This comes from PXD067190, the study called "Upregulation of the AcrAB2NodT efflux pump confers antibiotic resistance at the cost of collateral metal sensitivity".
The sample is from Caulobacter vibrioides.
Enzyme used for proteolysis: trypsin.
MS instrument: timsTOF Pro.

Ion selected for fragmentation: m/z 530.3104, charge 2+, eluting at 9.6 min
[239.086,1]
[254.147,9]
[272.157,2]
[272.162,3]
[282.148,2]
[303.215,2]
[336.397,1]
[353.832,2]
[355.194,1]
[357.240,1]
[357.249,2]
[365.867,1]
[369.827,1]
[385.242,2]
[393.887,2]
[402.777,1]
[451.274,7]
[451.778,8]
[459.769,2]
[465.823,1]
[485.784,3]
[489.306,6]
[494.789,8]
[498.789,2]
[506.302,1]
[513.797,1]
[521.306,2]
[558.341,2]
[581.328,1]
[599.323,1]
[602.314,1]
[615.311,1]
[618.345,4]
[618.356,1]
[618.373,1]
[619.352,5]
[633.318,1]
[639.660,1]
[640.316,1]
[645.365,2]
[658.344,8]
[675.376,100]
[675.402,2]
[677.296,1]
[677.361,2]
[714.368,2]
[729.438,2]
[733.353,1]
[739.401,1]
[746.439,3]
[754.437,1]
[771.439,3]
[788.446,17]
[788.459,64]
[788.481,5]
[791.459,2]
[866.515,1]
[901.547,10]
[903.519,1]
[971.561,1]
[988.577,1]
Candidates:
- ASIIGESVKR	0.99
Molecular formula: C45H82N14O15
Calculated mass: 1058.6084 Da
Error: -2.0 ppm
Bond coverage: 8 of 9
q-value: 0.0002
Source protein: Arginine--tRNA ligase (argS, Q9A347)
Residues: 136-145
Species: Caulobacter vibrioides
Labelled peaks: 254.147 [b3-H2O] | 272.162 [b3] | 303.215 [y2] | 357.249 [a4] | 385.242 [b4] | 451.274 [y8(2+)] | 485.784 [y9-H2O(2+)] | 489.306 [y4] | 494.789 [y9(2+)] | 521.306 [precursor-H2O(2+)] | 618.356 [y5] | 658.344 [b7] | 675.376 [y6] | 739.401 [b8-H2O] | 771.439 [y7-NH3] | 788.459 [y7] | 901.547 [y8] | 971.561 [y9-NH3] | 988.577 [y9]